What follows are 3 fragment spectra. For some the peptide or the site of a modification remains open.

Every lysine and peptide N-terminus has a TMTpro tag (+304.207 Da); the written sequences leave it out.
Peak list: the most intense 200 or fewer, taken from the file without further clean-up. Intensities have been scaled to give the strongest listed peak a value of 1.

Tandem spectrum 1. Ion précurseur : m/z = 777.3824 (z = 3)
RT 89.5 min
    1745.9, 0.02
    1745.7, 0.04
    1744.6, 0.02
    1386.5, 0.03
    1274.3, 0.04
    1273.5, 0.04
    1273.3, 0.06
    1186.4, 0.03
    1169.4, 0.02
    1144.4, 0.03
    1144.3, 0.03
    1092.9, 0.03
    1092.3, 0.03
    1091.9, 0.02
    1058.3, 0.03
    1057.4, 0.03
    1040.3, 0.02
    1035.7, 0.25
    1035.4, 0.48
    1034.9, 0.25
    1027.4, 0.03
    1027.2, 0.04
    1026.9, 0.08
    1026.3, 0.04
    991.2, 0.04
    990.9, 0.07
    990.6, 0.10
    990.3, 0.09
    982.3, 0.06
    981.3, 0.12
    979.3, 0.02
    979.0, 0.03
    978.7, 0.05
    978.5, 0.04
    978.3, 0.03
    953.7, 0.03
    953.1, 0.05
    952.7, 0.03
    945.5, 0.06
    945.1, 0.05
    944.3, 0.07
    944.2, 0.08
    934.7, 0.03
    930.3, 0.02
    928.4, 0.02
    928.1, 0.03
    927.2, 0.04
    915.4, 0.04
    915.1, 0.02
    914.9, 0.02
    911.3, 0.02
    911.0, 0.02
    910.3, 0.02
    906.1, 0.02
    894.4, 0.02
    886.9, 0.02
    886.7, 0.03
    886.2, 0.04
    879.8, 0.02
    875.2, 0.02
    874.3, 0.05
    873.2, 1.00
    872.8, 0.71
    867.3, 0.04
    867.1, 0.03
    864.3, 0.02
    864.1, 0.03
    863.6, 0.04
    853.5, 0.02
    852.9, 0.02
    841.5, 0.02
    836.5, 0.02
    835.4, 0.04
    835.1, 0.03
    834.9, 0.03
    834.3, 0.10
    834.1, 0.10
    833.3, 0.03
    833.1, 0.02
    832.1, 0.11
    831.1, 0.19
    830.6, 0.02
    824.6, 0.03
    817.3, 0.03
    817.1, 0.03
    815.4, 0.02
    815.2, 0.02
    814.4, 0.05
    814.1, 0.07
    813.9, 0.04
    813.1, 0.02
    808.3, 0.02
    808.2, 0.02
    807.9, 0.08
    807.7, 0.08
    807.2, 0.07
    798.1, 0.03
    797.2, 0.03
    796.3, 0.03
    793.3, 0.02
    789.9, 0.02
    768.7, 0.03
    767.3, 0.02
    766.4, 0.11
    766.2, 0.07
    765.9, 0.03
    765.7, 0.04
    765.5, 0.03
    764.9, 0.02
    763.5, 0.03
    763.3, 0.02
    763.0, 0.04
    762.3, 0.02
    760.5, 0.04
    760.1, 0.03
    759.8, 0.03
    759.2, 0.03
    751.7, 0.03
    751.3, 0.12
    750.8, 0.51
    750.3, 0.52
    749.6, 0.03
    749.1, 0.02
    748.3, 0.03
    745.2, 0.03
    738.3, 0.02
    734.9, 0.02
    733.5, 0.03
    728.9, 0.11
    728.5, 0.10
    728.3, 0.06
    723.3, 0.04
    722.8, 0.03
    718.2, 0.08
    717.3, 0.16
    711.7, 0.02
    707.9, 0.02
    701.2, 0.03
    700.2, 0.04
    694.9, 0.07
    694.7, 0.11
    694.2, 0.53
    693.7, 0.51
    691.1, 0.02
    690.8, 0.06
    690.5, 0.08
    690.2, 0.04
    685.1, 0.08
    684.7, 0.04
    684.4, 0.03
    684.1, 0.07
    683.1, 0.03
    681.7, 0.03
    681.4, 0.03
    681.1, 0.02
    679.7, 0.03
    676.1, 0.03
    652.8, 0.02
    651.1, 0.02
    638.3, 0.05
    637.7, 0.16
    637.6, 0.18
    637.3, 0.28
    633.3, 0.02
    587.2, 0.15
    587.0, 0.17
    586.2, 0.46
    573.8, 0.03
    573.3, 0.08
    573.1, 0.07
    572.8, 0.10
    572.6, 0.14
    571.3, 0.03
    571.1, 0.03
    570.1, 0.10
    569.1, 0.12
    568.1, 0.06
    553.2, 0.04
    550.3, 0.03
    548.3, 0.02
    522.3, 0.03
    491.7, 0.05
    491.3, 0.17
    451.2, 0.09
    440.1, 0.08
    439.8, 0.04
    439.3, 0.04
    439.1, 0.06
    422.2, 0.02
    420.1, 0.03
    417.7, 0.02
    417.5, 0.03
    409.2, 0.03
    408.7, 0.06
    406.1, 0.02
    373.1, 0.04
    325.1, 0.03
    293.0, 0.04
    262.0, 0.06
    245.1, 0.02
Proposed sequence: DQQSAFYEILNMPNLNE, high, 90%
PTMs: only the fixed ones | Backbone bonds with an ion: 11 of 16 | Protein's organism: Staphylococcus aureus
Identified fragments: {"262.0": "y2 +NE", "586.2": "y5 +PNL", "717.3": "y6 +M", "831.1": "y7 +N", "944.2": "y8 +L", "1057.4": "y9 +I", "1186.4": "y10 +E", "420.1": "b1 +D", "548.3": "b2 +Q", "834.3": "b5 +QSA", "981.3": "b6 +F", "491.3": "b6++", "1144.4": "b7 +Y", "572.8": "b7++", "1273.5": "b8 +E", "637.3": "b8++", "1386.5": "b9 +I", "694.2": "b9++", "750.3": "b10++ +L", "807.7": "b11++ +N", "873.2": "b12++ +M", "1035.4": "b15++ +PNL", "569.1": "y5-NH3", "718.2": "y6 M+1", "832.1": "y7 M+1", "982.3": "b6 M+1", "1058.3": "y9 M+1"}

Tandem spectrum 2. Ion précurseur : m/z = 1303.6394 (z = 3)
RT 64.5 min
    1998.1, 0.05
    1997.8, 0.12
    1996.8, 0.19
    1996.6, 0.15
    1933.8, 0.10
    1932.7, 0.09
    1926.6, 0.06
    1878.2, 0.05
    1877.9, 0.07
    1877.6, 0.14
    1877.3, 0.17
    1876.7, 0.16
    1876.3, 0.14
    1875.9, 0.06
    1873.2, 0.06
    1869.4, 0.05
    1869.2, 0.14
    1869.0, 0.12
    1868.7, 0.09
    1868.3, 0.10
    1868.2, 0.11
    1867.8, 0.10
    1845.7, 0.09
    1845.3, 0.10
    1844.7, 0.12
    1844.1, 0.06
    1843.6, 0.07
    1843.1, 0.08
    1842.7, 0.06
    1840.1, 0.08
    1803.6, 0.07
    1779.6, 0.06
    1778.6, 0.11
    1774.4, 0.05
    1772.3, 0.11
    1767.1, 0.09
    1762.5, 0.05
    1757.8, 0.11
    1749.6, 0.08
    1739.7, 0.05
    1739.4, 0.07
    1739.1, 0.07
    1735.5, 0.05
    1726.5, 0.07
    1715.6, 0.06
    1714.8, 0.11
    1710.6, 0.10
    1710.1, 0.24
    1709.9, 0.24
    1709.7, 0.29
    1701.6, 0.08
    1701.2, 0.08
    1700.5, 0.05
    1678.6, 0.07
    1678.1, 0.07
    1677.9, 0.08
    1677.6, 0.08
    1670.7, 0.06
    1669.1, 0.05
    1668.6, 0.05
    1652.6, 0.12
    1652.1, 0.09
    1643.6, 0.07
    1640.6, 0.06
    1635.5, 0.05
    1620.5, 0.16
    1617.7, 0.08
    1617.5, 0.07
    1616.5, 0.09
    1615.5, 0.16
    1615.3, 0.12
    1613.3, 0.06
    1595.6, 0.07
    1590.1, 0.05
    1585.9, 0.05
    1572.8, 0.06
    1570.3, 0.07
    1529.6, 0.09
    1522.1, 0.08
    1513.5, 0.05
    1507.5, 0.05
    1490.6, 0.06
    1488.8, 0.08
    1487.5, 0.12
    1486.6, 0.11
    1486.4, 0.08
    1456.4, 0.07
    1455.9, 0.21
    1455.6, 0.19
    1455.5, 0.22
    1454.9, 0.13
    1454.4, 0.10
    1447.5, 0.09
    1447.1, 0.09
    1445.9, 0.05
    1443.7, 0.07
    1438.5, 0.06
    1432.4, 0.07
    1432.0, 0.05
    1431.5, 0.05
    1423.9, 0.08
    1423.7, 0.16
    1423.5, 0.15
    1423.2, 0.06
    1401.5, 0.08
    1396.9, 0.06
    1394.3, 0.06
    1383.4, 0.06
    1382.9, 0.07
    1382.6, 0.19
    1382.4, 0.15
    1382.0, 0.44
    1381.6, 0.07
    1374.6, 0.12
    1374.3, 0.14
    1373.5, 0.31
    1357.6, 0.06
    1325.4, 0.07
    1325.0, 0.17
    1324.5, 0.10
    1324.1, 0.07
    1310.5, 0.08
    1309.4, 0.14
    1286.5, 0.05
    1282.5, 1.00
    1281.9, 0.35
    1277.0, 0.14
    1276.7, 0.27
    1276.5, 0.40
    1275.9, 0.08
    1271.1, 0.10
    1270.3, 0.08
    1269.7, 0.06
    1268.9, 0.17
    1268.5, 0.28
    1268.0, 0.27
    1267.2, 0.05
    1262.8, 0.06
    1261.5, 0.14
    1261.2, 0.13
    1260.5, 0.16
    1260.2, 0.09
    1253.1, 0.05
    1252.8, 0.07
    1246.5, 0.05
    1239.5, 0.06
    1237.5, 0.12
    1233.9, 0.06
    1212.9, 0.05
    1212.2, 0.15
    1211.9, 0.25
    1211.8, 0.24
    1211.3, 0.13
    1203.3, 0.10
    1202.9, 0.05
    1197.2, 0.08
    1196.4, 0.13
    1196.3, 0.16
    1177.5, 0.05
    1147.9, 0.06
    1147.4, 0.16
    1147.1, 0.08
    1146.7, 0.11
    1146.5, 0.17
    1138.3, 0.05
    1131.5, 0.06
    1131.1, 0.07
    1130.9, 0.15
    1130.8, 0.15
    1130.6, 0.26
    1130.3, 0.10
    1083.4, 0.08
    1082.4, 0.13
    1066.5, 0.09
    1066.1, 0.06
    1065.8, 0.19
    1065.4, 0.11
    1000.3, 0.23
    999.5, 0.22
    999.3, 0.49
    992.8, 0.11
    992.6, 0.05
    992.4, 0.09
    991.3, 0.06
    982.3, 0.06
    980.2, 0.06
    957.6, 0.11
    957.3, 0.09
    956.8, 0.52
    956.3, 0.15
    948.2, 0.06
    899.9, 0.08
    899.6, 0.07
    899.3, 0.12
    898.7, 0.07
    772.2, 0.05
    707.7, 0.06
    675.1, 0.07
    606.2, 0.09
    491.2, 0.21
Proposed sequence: ADNNFNKEQQN(deam)AFYEILNM(ox)PNLNEEQR, low, 40%; ADN(deam)NFNKEQQNAFYEILNM(ox)PNLNEEQR, very low, 35%; another sequence or form, very low, 25%
Same sequence; the site is what is uncertain.
Identified fragments, taking the likeliest candidate: {"675.1": "y5", "999.3": "y8 +PNL", "1146.5": "y9 +M(ox)", "1260.5": "y10 +N", "1373.5": "y11 +L", "1486.6": "y12 +I", "1996.8": "y16", "1709.7": "y25++", "491.2": "b2 +AD", "956.8": "b11++", "992.4": "b12++ +A", "1066.1": "b13++ +F", "1211.9": "b15++ +YE", "1268.5": "b16++ +I", "1325.0": "b17++ +L", "1382.0": "b18++ +N", "1455.6": "b19++ +M(ox)", "1739.4": "b24++", "1867.8": "b26++ +EQ", "1487.5": "y12 M+1", "1997.8": "y16 M+1"}

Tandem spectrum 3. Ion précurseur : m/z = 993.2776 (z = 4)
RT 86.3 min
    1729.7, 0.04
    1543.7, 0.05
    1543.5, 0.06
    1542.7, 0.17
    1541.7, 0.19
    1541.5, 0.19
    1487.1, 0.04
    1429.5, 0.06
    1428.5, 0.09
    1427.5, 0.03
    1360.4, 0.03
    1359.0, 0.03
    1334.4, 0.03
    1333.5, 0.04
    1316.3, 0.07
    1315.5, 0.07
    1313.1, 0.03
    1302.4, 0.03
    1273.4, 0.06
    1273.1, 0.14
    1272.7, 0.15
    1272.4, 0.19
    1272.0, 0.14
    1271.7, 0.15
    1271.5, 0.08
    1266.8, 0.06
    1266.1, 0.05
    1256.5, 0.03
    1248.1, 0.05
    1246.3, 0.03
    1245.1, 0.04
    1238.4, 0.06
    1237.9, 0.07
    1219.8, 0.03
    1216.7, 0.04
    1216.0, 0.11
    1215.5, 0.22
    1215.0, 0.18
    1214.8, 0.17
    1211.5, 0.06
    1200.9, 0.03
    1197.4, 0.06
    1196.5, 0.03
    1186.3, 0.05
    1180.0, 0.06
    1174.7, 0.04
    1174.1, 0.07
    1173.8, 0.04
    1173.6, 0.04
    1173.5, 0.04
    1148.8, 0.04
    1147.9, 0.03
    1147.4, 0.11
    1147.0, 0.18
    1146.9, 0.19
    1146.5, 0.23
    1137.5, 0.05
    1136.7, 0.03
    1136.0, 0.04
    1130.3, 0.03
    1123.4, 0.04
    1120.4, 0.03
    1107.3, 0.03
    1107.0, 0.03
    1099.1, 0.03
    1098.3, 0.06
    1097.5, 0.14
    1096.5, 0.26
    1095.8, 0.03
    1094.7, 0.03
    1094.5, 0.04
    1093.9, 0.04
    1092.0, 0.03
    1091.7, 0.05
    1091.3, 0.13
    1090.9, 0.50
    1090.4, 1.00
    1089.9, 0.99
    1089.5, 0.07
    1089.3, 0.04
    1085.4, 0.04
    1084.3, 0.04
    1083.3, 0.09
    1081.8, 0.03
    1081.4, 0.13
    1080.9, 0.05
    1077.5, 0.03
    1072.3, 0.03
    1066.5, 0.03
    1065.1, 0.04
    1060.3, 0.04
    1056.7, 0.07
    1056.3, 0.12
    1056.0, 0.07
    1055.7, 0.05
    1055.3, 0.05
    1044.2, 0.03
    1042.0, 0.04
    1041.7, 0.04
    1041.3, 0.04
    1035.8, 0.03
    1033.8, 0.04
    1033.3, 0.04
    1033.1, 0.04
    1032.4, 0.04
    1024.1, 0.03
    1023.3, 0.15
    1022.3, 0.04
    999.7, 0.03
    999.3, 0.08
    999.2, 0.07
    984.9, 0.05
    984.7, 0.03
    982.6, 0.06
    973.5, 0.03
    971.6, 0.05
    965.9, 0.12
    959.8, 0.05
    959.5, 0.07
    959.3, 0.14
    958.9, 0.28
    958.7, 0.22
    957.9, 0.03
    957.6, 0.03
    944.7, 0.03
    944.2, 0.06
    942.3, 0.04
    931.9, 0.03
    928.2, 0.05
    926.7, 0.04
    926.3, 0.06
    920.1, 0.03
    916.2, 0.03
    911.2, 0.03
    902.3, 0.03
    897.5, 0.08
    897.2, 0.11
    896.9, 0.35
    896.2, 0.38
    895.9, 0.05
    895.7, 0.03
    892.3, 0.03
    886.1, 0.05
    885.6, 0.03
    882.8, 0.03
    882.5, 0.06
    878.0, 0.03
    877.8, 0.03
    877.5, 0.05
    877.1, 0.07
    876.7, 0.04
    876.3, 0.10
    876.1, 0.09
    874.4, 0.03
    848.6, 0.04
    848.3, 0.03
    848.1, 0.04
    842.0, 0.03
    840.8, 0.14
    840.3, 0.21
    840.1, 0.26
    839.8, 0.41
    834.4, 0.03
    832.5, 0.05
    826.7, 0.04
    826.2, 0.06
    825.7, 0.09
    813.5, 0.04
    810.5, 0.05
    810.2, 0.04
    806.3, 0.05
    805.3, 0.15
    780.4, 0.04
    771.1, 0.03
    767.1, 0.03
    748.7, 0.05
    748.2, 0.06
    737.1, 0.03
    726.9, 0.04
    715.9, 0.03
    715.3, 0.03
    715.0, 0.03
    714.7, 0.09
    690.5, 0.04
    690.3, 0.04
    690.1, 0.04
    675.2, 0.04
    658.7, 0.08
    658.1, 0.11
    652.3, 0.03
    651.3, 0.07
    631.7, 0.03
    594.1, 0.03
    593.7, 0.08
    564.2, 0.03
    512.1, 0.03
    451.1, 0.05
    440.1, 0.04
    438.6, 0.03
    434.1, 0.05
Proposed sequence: EQQN(deam)AFYEILHLPNLTEEQRN(deam)GFIQSLK, low, 45%; EQQ(deam)NAFYEILHLPNLTEEQRN(deam)GFIQSLK, very low, 20%; EQ(deam)QNAFYEILHLPNLTEEQRN(deam)GFIQSLK, very low, 15%; another sequence or form, very low, 20%
Same sequence; the site is what is uncertain.
Identified fragments, taking the likeliest candidate: {"451.1": "y1 +K", "564.2": "y2 +L", "651.3": "y3 +S", "1096.5": "y7", "1211.5": "y8 +N(deam)", "1090.4": "y16++", "1146.5": "y17++ +L", "1215.5": "y18++ +H", "1271.7": "y19++ +L", "690.3": "b3 +EQQ", "805.3": "b4 +N(deam)", "876.3": "b5 +A", "1023.3": "b6 +F", "1186.3": "b7 +Y", "1315.5": "b8 +E", "1428.5": "b9 +I", "714.7": "b9++", "1541.5": "b10 +L", "839.8": "b11++ +H", "896.2": "b12++ +L", "958.9": "b21+++", "652.3": "y3 M+1", "806.3": "b4 M+1", "1024.1": "b6 M+1", "1097.5": "y7 M+1", "1429.5": "b9 M+1"}

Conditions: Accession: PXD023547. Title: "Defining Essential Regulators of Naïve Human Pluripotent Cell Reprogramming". The sample under study is from Homo sapiens. Protease for the digest: trypsin. Mass spectrometer Orbitrap Fusion Lumos, fragmentation CID. Fragments were measured at unit resolution, so match them within 0.5 m/z.